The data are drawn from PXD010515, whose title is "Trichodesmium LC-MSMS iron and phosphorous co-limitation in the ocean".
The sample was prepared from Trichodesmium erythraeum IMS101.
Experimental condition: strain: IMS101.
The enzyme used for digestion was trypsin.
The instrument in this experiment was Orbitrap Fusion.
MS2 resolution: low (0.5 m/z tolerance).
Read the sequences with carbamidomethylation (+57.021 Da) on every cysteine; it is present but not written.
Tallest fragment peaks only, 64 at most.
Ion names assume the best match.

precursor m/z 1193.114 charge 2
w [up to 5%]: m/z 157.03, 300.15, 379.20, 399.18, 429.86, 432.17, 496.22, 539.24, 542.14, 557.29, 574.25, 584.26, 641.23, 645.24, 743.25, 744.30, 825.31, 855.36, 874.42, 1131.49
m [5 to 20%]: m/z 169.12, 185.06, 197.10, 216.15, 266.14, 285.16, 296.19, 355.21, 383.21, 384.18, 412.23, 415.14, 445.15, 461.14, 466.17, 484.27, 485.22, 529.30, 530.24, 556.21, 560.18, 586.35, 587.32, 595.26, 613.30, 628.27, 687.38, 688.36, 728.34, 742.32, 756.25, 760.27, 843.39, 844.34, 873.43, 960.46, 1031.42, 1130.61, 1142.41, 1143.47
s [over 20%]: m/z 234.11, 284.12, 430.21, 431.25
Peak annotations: [(157.03, "a2"), (185.06, "b2"), (216.15, "y2-H2O"), (234.11, "y2"), (266.14, "b3-H2O"), (284.12, "b3"), (355.21, "a4"), (383.21, "b4"), (384.18, "b4 M+1"), (412.23, "y4-H2O"), (430.21, "y4"), (431.25, "y4 M+1"), (466.17, "b5-H2O"), (484.27, "b5"), (529.30, "y5"), (586.35, "y6"), (587.32, "y6 M+1"), (595.26, "b6-H2O"), (613.30, "b6"), (687.38, "y7"), (688.36, "y7 M+1"), (728.34, "b7"), (825.31, "b8-H2O"), (843.39, "b8"), (844.34, "b8 M+1"), (855.36, "y8-H2O"), (873.43, "y8"), (874.42, "y8 M+1"), (960.46, "y9"), (1031.42, "y10"), (1130.61, "y11"), (1131.49, "y11 M+1"), (1142.41, "b11")]
Proposed peptides: {"SPVVTEDDIADIVASWTGVPVSK": "almost certain"}
PTMs: none; Cleavages seen: 17 of 22; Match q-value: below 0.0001; Protein's organism: Trichodesmium erythraeum